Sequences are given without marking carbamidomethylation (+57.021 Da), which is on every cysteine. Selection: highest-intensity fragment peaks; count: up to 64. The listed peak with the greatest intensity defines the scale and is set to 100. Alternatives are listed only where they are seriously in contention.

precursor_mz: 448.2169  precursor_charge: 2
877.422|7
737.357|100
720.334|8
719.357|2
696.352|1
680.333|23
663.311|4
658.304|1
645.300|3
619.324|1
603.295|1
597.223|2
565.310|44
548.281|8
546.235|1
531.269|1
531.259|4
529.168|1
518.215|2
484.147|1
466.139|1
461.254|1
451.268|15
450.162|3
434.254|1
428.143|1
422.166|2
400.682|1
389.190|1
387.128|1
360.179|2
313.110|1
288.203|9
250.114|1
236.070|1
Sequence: GTGDNYIR (secure)
Formula: C37H58N12O14
Theoretical neutral mass: 894.4195 Da
Precursor error: -0.3 ppm
Bond coverage: 5 of 7
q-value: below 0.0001
Precursor neutral mass: 894.419 Da
Order not fixed by the main ion series: G1-T2, I7-R8
Ion assignments: y(2) at 288.203 | y(6)-H2O 2+ at 360.179 | b(5)-NH3 at 428.143 | internal GDNY at 450.162 | y(3) at 451.268 | y(4)-NH3 at 548.281 | y(4) at 565.310 | y(5)-NH3 at 663.311 | y(5) at 680.333 | y(6)-NH3 at 720.334 | y(6) at 737.357

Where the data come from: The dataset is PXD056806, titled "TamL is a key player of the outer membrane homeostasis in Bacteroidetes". This sample is of Flavobacterium johnsoniae origin. Conditions of this sample: medium: CYE medium. Cleavage enzyme: trypsin. Source instrument: timsTOF Pro.